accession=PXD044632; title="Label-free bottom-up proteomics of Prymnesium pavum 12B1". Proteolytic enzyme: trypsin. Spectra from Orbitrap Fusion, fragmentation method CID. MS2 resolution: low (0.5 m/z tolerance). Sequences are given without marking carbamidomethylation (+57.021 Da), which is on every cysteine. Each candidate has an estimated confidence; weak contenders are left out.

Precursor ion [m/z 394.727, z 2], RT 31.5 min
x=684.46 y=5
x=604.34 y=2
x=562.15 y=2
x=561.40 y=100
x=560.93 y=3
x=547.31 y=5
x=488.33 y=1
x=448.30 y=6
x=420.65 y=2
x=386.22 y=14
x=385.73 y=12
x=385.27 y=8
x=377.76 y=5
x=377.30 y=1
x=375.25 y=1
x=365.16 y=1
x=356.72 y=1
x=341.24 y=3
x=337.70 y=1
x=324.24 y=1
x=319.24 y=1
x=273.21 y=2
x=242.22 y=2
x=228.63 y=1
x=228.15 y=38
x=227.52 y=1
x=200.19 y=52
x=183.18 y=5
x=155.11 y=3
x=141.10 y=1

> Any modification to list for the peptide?
No, none to report.

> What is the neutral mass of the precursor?
Take the m/z, subtract 1.00728, multiply what remains by 2, and you get 787.439 Da.

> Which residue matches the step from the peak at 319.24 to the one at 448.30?
Gap: 129.06 | Match: glutamate (E) | Residue mass: 129.04

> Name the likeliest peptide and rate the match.
NILEATK [probable]

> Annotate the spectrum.
319.24 is y3 | 448.30 is y4 | 561.40 is y5 | 228.15 is b2 | 341.24 is b3 | 200.19 is a2 | 385.73 is prec-H2O²⁺

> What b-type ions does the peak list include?
b2 and b3.

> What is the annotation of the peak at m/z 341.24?
m/z 341.24 = b3; the first 3 residues (NIL), charge 1+.

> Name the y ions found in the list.
y3, y4 and y5.

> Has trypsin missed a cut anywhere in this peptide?
None were missed.